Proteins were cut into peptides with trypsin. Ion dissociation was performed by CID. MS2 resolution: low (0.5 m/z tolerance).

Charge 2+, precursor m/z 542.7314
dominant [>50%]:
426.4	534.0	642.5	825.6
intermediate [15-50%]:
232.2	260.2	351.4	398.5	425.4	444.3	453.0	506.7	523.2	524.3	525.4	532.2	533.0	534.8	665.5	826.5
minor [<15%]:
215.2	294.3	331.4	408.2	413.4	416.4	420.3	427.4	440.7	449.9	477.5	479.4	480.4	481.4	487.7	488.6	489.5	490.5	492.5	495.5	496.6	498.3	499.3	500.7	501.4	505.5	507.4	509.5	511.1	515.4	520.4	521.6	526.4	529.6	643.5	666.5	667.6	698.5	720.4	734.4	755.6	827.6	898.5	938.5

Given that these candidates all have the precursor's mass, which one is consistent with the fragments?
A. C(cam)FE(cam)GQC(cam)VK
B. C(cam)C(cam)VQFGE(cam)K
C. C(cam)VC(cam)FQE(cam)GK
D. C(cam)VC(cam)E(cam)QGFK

D, namely C(cam)VC(cam)E(cam)QGFK.

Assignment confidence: 0.90
Assignments: {"825.6": "y6", "534.0": "parent-H2O++", "826.5": "y6 M+1", "232.2": "a2", "665.5": "y5", "260.2": "b2", "351.4": "y3", "420.3": "b3", "413.4": "y6++", "479.4": "y4", "938.5": "b7", "734.4": "b5", "666.5": "y5 M+1", "294.3": "y2", "480.4": "y4 M+1"}